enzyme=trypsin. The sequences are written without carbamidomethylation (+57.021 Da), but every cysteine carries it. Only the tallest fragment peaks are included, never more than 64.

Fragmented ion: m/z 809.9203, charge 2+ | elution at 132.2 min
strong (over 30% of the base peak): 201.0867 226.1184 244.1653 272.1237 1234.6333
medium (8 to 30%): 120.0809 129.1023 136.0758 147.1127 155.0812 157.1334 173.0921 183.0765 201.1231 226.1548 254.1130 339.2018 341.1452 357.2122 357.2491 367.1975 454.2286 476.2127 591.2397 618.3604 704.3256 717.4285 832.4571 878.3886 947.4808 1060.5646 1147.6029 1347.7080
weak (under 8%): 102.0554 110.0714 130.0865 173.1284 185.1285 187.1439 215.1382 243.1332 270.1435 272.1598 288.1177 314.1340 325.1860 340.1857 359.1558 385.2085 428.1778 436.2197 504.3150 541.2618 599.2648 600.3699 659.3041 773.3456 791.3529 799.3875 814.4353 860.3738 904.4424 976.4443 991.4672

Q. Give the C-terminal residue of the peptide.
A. Lysine, symbol K.

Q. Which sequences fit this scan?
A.
  EAALSSLDDVNFIPK: almost certain, 99%

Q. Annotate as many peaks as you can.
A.
* 244.1653 = y2
* 272.1237 = b3
* 201.0867 = b2
* 1234.6333 = y11
* 1147.6029 = y10
* 254.1130 = b3-H2O
* 947.4808 = y8
* 129.1023 = y1-H2O
* 454.2286 = b5-H2O
* 173.0921 = a2
* 120.0809 = F immonium
* 618.3604 = y5
* 183.0765 = b2-H2O
* 1060.5646 = y9
* 147.1127 = y1
* 357.2491 = y3
* 201.1231 = LS internal
* 157.1334 = AL-CO internal
* 717.4285 = y6
* 367.1975 = b4-H2O
* 357.2122 = a4
* 476.2127 = DVNF internal
* 832.4571 = y7
* 1347.7080 = y12
* 226.1548 = y2-H2O
* 504.3150 = y4
* 173.1284 = LS-CO internal
* 385.2085 = b4
* 130.0865 = y1-NH3
* 102.0554 = a1
* 185.1285 = AL internal
* 272.1598 = ALS internal
* 541.2618 = b6-H2O

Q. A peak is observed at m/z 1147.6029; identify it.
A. m/z 1147.6029 is identified as y10, representing the last 10 residues (SLDDVNFIPK), charge 1+.

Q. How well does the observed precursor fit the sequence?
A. The deviation from the calculated m/z of 809.9198 is +0.6 ppm.

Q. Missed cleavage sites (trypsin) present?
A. No missed cleavages.